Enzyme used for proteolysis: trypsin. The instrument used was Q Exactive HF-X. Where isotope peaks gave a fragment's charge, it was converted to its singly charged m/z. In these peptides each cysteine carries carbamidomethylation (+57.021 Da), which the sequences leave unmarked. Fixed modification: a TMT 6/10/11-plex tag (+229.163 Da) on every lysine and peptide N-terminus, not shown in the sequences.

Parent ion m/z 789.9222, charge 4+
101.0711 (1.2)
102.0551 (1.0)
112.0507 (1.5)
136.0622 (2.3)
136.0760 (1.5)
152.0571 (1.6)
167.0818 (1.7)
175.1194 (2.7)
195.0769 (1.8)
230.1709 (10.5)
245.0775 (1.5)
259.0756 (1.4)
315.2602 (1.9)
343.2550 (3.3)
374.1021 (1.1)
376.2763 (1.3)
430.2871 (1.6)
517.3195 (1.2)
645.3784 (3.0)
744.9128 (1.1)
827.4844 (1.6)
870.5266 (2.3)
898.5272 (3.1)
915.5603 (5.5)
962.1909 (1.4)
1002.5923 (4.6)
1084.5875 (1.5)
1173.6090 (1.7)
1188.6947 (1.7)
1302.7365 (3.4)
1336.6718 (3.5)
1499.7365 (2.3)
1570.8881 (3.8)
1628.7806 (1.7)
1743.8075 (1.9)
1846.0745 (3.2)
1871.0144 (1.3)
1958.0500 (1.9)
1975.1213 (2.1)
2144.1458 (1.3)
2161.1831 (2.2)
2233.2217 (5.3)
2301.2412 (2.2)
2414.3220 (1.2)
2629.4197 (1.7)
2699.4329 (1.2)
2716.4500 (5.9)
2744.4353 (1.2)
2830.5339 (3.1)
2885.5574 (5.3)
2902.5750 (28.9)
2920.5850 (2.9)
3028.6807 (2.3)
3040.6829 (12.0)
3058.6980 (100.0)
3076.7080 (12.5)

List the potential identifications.
LSSQIS(ph)AGEEKWNSVSPASAGKR (0.99)

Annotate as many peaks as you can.
101.0711: Imm-Q, 102.0551: Imm-E, 175.1194: y1+, 230.1709: tag ion, 315.2602: a1+, 343.2550: b1+, 430.2871: b2+, 517.3195: b3+, 645.3784: b4+, 744.9128: y12++, 827.4844: b6-H3PO4+, 898.5272: b7-H3PO4+, 915.5603: y7+, 1002.5923: y8+, 1084.5875: b9-H3PO4+, 1188.6947: y10+, 1302.7365: y11+, 1570.8881: b11-H3PO4+, 1846.0745: y13+, 1871.0144: b13-H3PO4+, 1958.0500: b14-H3PO4+, 1975.1213: y14+, 2144.1458: b16-H3PO4+, 2161.1831: y16+, 2301.2412: y18-H3PO4+, 2414.3220: y19-H3PO4+, 2629.4197: y21-H3PO4+, 2716.4500: y22-H3PO4+

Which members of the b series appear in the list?
b1, b2, b3 and b4.

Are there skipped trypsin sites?
Count: 2. Location: after K11 and K22.

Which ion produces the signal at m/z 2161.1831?
The signal at m/z 2161.1831 corresponds to y16+, namely the last 16 residues (GEEKWNSVSPASAGKR), charge 1+.